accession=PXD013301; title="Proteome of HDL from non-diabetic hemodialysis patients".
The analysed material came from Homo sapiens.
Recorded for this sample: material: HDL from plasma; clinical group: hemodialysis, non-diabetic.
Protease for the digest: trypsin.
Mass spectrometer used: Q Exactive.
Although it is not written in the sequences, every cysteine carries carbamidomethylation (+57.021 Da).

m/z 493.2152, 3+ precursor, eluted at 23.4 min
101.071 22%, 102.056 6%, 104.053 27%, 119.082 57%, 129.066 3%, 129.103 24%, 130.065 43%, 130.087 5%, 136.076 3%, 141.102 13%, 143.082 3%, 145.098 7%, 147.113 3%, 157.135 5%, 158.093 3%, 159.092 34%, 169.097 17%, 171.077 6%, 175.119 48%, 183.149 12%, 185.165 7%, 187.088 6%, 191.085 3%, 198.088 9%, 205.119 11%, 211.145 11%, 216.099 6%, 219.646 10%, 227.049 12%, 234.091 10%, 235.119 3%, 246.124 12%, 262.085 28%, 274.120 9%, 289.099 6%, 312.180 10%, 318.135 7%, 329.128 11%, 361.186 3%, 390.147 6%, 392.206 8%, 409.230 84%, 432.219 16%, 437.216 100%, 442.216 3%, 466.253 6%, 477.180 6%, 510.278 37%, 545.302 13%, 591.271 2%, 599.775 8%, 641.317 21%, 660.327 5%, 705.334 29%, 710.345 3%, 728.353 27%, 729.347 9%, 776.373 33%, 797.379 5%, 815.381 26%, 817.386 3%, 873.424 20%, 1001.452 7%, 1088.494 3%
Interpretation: TCQSWSSMTPHR
Probability: 99%
Chemical formula: C60H92N20O20S2
Calculated monoisotopic mass: 1476.6238 Da
Explained intensity: 47%
Cleavages seen: 10 of 11
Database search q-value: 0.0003
From protein: Apolipoprotein(a) (LPA, P08519)
Protein's organism: Homo sapiens
Precursor neutral mass: 1476.624 Da
Order taken from the database: T1-C2
Fragment annotation: y3 409.230; y1 175.119; y4 510.278; Imm-W 159.092; b2 262.085; y6 728.353; Imm-M 104.053; y7 815.381; Imm-Q 101.071; y5 641.317; int(SW-CO) 246.124; y3²⁺ 205.119; a2 234.091; y2 312.180; int(SW) 274.120; int(QS-H2O) 198.088; y3-NH3 392.206; y10-H2O²⁺ 599.775; int(CQ) 289.099; b4 477.180; int(QS) 216.099; b3 390.147; y7-H2O 797.379; y9 1088.494; y6-H2O 710.345; int(PH) 235.119; y1-NH3 158.093